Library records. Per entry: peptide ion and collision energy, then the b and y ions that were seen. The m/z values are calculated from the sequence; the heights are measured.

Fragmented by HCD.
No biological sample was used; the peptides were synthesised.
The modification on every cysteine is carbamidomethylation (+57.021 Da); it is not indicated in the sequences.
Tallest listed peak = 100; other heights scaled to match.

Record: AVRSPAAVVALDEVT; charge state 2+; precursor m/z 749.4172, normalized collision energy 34
120.066 4 y(1)+
171.113 6 b(2)+
219.134 11 y(2)+
327.190 4 b(7)++
327.214 2 b(3)+
376.724 50 b(8)++
414.246 4 b(4)+
426.259 68 b(9)++
461.777 41 b(10)++
511.299 1 b(5)+
518.319 3 b(11)++
575.833 2 b(12)++
582.336 7 b(6)+
653.373 33 b(7)+
752.441 100 b(8)+
851.510 46 b(9)+
922.547 49 b(10)+
1035.631 15 b(11)+
1150.658 24 b(12)+
1279.700 23 b(13)+

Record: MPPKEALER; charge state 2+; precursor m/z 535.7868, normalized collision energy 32
175.119 20 y(1)+
229.101 9 b(2)+
304.162 2 y(2)+
326.153 3 b(3)+
373.214 3 y(6)++
421.740 25 y(7)++
470.267 100 y(8)++
488.283 8 y(4)+
617.325 13 y(5)+
745.420 9 y(6)+
842.473 92 y(7)+
939.526 13 y(8)+

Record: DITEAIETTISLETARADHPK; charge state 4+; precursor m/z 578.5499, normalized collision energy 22
229.118 29 b(2)+
244.166 5 y(2)+
381.224 5 y(3)+
408.883 6 y(11)+++
512.762 18 y(9)++
513.942 9 y(14)+++
530.246 6 b(5)+
569.304 32 y(10)++
612.820 100 y(11)++
643.330 14 b(6)+
661.344 8 y(18)+++
669.362 53 y(12)++
695.027 28 y(19)+++
719.886 23 y(13)++
770.410 35 y(14)++
772.372 9 b(7)+
834.931 23 y(15)++
891.473 12 y(16)++
926.992 25 y(17)++

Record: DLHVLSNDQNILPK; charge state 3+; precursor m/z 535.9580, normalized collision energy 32
147.113 14 y(1)+
229.118 1 b(2)+
244.166 100 y(2)+
333.184 2 b(6)++
356.721 1 y(6)++
357.250 25 y(3)+
366.177 32 b(3)+
390.206 1 b(7)++
414.235 1 y(7)++
447.719 9 b(8)++
465.246 35 b(4)+
470.334 8 y(4)+
511.749 3 b(9)++
568.770 6 b(10)++
578.330 26 b(5)+
584.377 21 y(5)+
625.312 3 b(11)++
665.362 11 b(6)+
712.435 7 y(6)+
779.405 5 b(7)+
827.462 5 y(7)+
894.432 8 b(8)+
941.505 1 y(8)+
1022.490 5 b(9)+
1028.537 1 y(9)+
1136.533 9 b(10)+
1249.617 2 b(11)+

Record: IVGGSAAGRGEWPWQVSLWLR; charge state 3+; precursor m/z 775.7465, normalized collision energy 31
175.119 4 y(1)+
213.160 15 b(2)+
270.181 2 b(3)+
474.282 2 y(3)+
587.366 2 y(4)+
592.832 6 y(9)++
619.817 4 b(13)++
674.398 9 y(5)+
685.872 2 y(10)++
773.467 9 y(6)+
776.886 2 b(15)++
885.465 5 y(14)++
901.525 9 y(7)+
920.984 7 y(15)++
955.496 4 b(11)+
956.502 8 y(16)++
1000.018 5 y(17)++
1028.529 9 y(18)++
1057.040 100 y(19)++
1087.605 5 y(8)+
1106.574 12 y(20)++
1141.575 8 b(12)+
1184.657 6 y(9)+
1370.737 2 y(10)+

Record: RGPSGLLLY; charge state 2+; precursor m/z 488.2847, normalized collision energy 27
182.081 36 y(1)+
284.664 3 b(6)++
295.165 18 y(2)+
341.206 6 b(7)++
397.748 2 b(8)++
408.249 1 y(3)+
455.236 2 b(5)+
568.320 30 b(6)+
681.404 100 b(7)+
794.488 53 b(8)+

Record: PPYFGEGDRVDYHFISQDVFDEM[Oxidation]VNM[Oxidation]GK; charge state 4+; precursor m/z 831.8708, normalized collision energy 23
147.113 4 y(1)+
204.134 4 y(2)+
351.170 5 y(3)+
420.683 3 y(7)++
465.213 16 y(4)+
478.197 5 y(8)++
511.897 6 b(13)+++
551.731 15 y(9)++
560.920 15 b(14)+++
564.281 10 y(5)+
598.614 12 b(15)+++
617.280 7 b(11)++
627.625 6 b(16)+++
670.311 11 b(17)+++
708.653 100 b(18)+++
711.316 10 y(6)+
741.676 60 b(19)+++
767.341 14 b(13)++
790.699 14 b(20)+++
829.041 20 b(21)+++
840.359 11 y(7)+
840.876 11 b(14)++
897.418 14 b(15)++
921.067 17 b(23)+++
921.739 7 y(23)+++
940.934 3 b(16)++
954.090 5 b(24)+++
955.386 27 y(8)+
1062.477 15 b(18)++
1102.454 30 y(9)+
1112.011 16 b(19)++
1185.545 4 b(20)++
1201.523 6 y(10)+
1316.550 4 y(11)+
1531.640 4 y(13)+

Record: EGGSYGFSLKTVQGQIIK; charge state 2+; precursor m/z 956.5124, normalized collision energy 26
147.113 26 y(1)+
260.197 38 y(2)+
373.281 21 y(3)+
558.361 27 y(5)+
686.420 28 y(6)+
709.922 34 y(13)++
770.376 100 b(15)++
826.918 27 b(16)++
863.480 30 y(16)++
883.460 37 b(17)++
886.536 80 y(8)+
891.991 73 y(17)++
898.394 27 b(9)+
1014.631 78 y(9)+
1026.489 32 b(10)+
1214.747 91 y(11)+
1354.664 22 b(13)+
1418.837 23 y(13)+

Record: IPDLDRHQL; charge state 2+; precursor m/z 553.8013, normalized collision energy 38
132.102 20 y(1)+
211.144 25 b(2)+
391.219 14 y(6)++
448.733 13 y(7)++
497.259 96 y(8)++
553.320 31 y(4)+
668.347 34 y(5)+
781.432 53 y(6)+
896.458 100 y(7)+
993.511 63 y(8)+